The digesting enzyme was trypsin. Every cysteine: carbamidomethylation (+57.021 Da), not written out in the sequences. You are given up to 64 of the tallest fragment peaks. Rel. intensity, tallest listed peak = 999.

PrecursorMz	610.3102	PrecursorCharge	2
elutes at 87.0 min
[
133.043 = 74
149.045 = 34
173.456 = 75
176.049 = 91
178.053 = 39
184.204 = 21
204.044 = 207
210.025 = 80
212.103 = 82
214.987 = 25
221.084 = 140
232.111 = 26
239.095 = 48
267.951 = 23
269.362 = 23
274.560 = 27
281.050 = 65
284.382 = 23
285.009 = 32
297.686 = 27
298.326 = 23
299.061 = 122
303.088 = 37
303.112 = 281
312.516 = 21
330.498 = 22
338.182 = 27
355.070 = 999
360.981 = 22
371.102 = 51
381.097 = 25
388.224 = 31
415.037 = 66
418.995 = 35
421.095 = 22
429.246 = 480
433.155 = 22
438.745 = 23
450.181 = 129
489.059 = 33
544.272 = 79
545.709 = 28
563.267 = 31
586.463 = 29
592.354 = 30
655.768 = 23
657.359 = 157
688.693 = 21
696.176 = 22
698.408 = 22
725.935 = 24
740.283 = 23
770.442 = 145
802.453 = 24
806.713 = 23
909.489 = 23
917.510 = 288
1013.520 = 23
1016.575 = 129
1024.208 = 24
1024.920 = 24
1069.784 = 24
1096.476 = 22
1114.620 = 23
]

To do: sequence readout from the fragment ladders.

A neutral mass of 1218.606 Da follows from the precursor at m/z 610.3102 with charge 2+.

y ions read from the C-terminal end; the starting point is water plus a proton (19.018):
y 429.246: +410.228 = an open gap
y 544.272: +115.026 = D
y 657.359: +113.087 = L/I
y 770.442: +113.083 = L/I
y 917.510: +147.068 = F
y 1016.575: +99.065 = V
The last y ion falls 203.04 short of MH+, which corresponds to C(+57.02) with the terminal +43.01

b series read N-terminus first; origin at a proton (1.007):
b1 204.044: +203.037 = C(+57.02) with the terminal +43.01
b2 303.112: +99.068 = V
b3 450.181: +147.069 = F
b4 563.267: +113.086 = L/I

These steps get as far as [Carbamyl]-CVFLLD[410.228], leaving the gaps open. I and L are not distinguished.

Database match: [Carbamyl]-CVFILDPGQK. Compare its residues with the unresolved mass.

PGQK accounts for the 410.228 gap (calc. 410.228).
The peptide's calculated mass is 1218.607 Da.

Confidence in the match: 0.90
Fragment matches: 429.246 y4 | 544.272 y5 | 657.359 y6 | 770.442 y7 | 917.510 y8 | 1016.575 y9 | 204.044 b1 | 303.112 b2 | 450.181 b3 | 563.267 b4 | 176.049 a1 | 133.043 imm. C(cam)